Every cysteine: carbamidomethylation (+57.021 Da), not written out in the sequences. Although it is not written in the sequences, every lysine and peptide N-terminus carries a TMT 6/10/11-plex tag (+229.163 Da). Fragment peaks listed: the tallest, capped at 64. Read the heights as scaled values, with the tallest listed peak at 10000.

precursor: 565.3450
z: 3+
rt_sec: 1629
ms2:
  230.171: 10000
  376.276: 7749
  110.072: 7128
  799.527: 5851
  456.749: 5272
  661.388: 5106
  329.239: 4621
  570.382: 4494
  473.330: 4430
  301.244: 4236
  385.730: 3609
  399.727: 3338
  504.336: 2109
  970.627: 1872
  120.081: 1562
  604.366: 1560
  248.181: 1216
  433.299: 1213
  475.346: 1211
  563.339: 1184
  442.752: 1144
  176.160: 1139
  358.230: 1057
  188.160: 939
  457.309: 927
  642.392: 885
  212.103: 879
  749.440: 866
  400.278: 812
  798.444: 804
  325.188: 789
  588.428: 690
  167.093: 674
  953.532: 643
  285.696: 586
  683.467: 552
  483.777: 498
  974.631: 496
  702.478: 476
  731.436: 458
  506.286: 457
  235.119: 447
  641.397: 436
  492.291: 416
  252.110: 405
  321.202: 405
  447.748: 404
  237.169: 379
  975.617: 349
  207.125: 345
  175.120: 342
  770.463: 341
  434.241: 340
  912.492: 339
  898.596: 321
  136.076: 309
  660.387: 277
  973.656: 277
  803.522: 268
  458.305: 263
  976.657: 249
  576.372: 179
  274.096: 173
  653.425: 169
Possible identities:
* QVFGHNVIPPK (prob. 99%)
PTMs: only the fixed ones; Chemical formula: C74[13C]8H130N18[15N]2O18; Monoisotopic mass: 1693.0081 Da; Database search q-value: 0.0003; Order not shown by the fragments: V2-F3
Peak identities: 110.072 = imm H | 120.081 = imm F | 230.171 = intact tag | 237.169 = y2 2+ | 252.110 = internal HN | 285.696 = y3 2+ | 358.230 = b1 | 376.276 = y1 | 399.727 = b5 2+ | 447.748 = b6-H2O 2+ | 456.749 = b6 2+ | 473.330 = y2 | 506.286 = b7 2+ | 570.382 = y3 | 576.372 = a3 | 604.366 = b3 | 660.387 = y10-NH3 2+ | 661.388 = b4 | 683.467 = y4 | 798.444 = b5 | 912.492 = b6
Probably mixed in: VAYVSFGPHAGK, 3+, precursor 564.33. Ions: 400.278 = b2 | 433.299 = y2 | 504.336 = y3 | 563.339 = b3 | 641.397 = y4 | 749.440 = b5 | 953.532 = b7

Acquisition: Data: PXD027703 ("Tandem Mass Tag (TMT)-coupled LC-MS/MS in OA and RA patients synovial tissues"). organism=Homo sapiens. Sample details: run type: fraction series; material: synovial tissue; mixed groups: rheumatoid arthritis pools and osteoarthritis pools; extract: high pH reversed-phase peptide fraction. Proteins were proteolysed with trypsin. Instrument: Q Exactive; fragmentation: HCD.